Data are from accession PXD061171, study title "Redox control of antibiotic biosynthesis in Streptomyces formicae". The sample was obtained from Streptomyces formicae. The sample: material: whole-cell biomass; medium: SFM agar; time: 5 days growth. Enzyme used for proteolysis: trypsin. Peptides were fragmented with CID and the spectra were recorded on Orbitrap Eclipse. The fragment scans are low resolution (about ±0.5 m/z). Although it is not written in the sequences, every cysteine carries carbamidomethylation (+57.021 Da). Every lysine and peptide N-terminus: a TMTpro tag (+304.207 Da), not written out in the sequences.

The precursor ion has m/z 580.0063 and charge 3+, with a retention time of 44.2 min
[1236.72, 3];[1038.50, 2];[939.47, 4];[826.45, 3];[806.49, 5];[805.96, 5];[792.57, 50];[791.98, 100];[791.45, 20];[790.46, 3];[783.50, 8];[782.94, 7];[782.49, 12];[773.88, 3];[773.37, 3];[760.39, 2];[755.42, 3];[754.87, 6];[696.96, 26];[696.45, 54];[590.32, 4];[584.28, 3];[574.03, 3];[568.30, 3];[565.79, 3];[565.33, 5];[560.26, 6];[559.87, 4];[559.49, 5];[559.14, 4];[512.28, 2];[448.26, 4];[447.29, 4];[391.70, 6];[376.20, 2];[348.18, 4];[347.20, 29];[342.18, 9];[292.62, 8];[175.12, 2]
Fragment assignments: 175.12 -> y1 +R | 347.20 -> y3 +AT | 559.49 -> y5 +PD | 376.20 -> b1 +A | 447.29 -> b2 +A | 584.28 -> b3 +H | 292.62 -> b3++ | 342.18 -> b4++ +V | 391.70 -> b5++ +V | 512.28 -> b7++ +LQ | 590.32 -> b8++ +R | 696.45 -> b10++ +PD | 826.45 -> y7-NH3 | 939.47 -> y8-NH3 | 782.49 -> b5 or b12++
Potential peptides:
1. AAHVVLQRPDATR (confidence 99%)
PTMs: only the fixed ones; Elemental formula: C69[13C]7H129N23[15N]2O21; Explained intensity: 34%; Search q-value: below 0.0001; Protein: Monooxygenase (KY5_6676, A0A291QJQ1); Protein positions: 432-444; Taxon: Streptomyces formicae; Measured neutral mass: 1736.997 Da